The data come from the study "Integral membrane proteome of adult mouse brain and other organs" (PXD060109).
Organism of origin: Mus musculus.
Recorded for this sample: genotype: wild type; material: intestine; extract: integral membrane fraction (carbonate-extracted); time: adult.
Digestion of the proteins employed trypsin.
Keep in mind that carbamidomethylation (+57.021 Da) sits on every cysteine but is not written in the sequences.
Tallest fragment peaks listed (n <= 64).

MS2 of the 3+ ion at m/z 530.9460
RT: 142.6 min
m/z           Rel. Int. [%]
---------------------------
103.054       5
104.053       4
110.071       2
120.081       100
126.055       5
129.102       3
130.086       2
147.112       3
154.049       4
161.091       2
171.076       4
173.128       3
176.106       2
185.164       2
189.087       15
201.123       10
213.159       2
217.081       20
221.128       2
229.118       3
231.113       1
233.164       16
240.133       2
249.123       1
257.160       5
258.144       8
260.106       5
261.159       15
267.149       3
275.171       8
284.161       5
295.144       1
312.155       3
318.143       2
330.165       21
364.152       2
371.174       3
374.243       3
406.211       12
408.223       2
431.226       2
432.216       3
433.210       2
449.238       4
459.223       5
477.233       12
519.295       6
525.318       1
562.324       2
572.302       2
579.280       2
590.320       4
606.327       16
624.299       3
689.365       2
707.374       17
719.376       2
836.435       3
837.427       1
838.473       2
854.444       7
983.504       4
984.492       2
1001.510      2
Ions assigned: 147.112 [y1 +K] | 275.171 [y2 +Q] | 406.211 [y3 +M] | 519.295 [y4 +L] | 606.327 [y5 +S] | 707.374 [y6 +T] | 854.444 [y7 +F] | 1001.510 [y8 +F] | 217.081 [b2 +SE] | 330.165 [b3 +L] | 477.233 [b4 +F] | 590.320 [b5 +I] | 129.102 [y1-H2O] | 130.086 [y1-NH3] | 257.160 [y2-H2O] | 258.144 [y2-NH3] | 689.365 [y6-H2O] | 836.435 [y7-H2O] | 983.504 [y8-H2O] | 984.492 [y8-NH3] | 312.155 [b3-H2O] | 459.223 [b4-H2O] | 572.302 [b5-H2O] | 719.376 [b6-H2O] | 189.087 [a2] | 449.238 [a4] | 562.324 [a5] | 173.128 [int. SL-CO] | 201.123 [int. SL] | 221.128 [int. FT-CO] | 231.113 [int. FT-H2O] | 233.164 [int. LF-CO] | 249.123 [int. FT] | 260.106 [int. MQ] | 261.159 [int. LF] | 267.149 [int. FF-CO] | 295.144 [int. FF] | 374.243 [int. LFI] | 433.210 [int. TSLM] | 104.053 [Imm-M] | 120.081 [Imm-F]
Ranking:
1) SELFIFFTSLMQK (prob. 0.99)
Modified residues: none
Precursor error: -0.1 ppm
Bonds covered: 11 of 12
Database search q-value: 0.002
Source protein: Cytochrome P450 2J6 (Cyp2j6, O54750)
Position in protein: 455-467
Observed mass: 1589.816 Da
Residues whose order the peaks leave open: S1-E2